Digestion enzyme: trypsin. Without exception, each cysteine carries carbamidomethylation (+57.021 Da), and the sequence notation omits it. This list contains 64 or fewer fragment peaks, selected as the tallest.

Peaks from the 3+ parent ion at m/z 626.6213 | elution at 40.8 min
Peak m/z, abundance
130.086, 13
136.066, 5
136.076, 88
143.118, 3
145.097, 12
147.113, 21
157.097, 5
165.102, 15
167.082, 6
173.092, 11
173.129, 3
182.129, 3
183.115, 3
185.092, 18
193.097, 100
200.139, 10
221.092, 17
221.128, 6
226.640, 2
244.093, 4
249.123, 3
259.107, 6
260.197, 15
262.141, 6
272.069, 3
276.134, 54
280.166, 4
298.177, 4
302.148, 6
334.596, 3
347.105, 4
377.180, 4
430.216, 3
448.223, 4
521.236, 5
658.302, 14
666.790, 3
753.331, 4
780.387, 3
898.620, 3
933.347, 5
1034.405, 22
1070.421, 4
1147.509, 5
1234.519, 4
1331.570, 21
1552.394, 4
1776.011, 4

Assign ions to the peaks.
y1 +K at 147.113 | y2 +D at 262.141 | y4 +CV at 521.236 | y5 +H at 658.302 | y7 +CN(+0.98) at 933.347 | y8 +T at 1034.405 | y9 +I at 1147.509 | y10 +S at 1234.519 | y11 +P at 1331.570 | b2 +AT at 173.092 | b4 +FQ at 448.223 | y1-17 at 130.086 | b3-18 at 302.148 | b4-18 at 430.216 | a2 at 145.097 | int(PSI-18) at 280.166 | int(PSI) at 298.177 | int(TFQ) at 377.180

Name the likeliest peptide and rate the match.
ATFQVPSITCN(+0.98)HCVDK (prob. 99%)

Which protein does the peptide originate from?
COP-associated protein (copP, Q48271, Helicobacter pylori), residues 3 to 18.